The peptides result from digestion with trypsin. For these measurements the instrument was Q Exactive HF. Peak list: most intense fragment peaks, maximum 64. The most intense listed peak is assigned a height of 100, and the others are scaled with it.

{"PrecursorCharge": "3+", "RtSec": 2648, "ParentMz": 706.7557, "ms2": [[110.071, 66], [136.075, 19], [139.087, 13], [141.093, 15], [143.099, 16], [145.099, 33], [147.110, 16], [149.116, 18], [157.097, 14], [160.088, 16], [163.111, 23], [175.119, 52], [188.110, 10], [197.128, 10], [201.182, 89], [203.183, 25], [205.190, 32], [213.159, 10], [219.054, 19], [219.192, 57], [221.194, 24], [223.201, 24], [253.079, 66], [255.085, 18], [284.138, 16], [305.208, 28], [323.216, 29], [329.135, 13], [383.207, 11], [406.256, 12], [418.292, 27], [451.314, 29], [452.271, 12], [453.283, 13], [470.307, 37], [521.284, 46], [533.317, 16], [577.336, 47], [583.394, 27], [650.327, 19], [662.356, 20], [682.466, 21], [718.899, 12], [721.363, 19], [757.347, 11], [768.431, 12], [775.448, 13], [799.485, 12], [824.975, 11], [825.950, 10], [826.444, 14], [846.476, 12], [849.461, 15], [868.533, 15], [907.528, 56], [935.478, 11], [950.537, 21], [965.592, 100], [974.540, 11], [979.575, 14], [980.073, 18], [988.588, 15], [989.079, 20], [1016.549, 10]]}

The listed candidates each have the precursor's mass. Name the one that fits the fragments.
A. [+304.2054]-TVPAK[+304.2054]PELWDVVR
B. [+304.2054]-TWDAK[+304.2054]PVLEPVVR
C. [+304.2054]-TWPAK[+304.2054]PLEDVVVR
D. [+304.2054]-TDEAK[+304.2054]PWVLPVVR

D.

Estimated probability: 99%
Explained peaks: {"965.59": "y8", "175.12": "y1", "577.34": "b5^2", "521.28": "b2", "470.31": "y4", "305.21": "whole tag", "583.39": "y5", "682.47": "y6", "650.33": "b3", "721.36": "b4", "868.53": "y7", "453.28": "y4-NH3", "768.43": "b8^2", "406.26": "b1", "718.90": "b7^2", "799.49": "y11^2", "383.21": "int PWV", "824.98": "b9^2"}